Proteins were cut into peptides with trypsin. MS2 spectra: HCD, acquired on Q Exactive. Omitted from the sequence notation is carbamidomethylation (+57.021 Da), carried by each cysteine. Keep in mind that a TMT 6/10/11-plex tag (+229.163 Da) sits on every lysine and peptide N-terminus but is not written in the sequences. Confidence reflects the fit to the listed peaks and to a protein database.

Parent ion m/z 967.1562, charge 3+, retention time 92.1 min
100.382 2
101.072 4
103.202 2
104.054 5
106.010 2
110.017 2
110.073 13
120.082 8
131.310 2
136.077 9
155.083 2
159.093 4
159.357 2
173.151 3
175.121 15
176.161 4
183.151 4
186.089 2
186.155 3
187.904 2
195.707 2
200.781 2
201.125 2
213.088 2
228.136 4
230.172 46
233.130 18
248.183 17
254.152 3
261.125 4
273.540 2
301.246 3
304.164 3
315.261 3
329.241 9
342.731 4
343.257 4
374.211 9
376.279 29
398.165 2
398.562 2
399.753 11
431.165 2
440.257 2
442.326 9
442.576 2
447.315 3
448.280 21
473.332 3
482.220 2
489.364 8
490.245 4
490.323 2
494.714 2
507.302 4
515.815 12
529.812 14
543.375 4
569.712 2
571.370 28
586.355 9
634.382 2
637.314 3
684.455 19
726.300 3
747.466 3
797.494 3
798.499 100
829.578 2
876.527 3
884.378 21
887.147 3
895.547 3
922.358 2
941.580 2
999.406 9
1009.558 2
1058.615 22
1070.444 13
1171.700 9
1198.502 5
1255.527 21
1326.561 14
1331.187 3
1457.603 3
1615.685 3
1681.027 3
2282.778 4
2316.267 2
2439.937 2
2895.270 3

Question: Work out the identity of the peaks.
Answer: 175.121 [y1+], 304.164 [y2+], 490.245 [y3+], 637.314 [y4+], 884.378 [y6+], 999.406 [y7+], 1070.444 [y8+], 1198.502 [y10+], 1255.527 [y11+], 1326.561 [y12+], 1457.603 [y13+], 1615.685 [y15+], 329.241 [b1+], 442.326 [b2+], 571.370 [b3+], 684.455 [b4+], 798.499 [b5+], 895.547 [b6+], 1058.615 [b7+], 1171.700 [b8+], 301.246 [a1+], 543.375 [a3+], 186.089 [AGG internal], 228.136 [IN internal], 233.130 [PY-CO internal], 261.125 [PY internal], 374.211 [PYL internal], 104.054 [Imm-M], 120.082 [Imm-F], 136.077 [Imm-Y], 159.093 [Imm-W], 230.172 [intact tag]

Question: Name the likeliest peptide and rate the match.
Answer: VIEINPYLLGTMAGGAADCSFWER (prob. 0.90)

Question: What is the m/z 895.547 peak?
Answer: The ion b6+ accounts for m/z 895.547: the first 6 residues (VIEINP), charge 1+.